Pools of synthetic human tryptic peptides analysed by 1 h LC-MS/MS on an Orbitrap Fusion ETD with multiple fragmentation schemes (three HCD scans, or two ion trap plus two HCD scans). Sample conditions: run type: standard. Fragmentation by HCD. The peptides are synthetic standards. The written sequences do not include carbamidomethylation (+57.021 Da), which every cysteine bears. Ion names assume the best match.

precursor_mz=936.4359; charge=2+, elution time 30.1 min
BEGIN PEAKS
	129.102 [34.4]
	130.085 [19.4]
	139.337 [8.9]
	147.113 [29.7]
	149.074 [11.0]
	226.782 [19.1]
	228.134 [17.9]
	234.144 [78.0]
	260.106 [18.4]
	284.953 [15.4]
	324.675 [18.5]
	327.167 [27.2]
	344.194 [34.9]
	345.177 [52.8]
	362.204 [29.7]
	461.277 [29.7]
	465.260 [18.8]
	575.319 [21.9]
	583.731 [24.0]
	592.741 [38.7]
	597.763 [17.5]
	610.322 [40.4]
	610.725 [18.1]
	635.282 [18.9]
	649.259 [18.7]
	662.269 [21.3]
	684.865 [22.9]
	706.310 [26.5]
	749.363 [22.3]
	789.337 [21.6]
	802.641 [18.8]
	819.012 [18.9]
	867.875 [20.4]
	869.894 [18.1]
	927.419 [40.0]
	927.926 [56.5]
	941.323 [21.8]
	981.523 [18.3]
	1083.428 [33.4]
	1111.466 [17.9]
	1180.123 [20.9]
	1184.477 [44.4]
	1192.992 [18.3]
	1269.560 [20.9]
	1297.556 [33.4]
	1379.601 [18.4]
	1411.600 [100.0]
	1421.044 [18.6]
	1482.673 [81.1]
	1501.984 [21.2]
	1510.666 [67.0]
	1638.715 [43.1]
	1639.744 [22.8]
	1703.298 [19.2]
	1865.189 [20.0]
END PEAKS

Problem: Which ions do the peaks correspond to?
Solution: 129.102 y1-H2O; 130.085 y1-NH3; 147.113 y1; 228.134 internal LN; 234.144 y2; 260.106 b2; 344.194 y3-H2O; 345.177 y3-NH3; 362.204 y3; 461.277 y4; 575.319 y5; 583.731 b9-H2O++; 592.741 b9++; 706.310 b11++; 749.363 y12++; 927.419 p-H2O++; 927.926 p-NH3++; 1083.428 b8; 1184.477 b9; 1269.560 a10; 1297.556 b10; 1411.600 b11; 1482.673 a12; 1510.666 b12; 1638.715 b13

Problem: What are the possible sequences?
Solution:
#1 MQDEERYMTLNVQSK, confident

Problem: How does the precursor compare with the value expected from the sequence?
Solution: m/z calculated: 936.4349. Resulting error: +1.0 ppm.

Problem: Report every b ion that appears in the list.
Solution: b2, b8, b9, b10, b11, b12 and b13.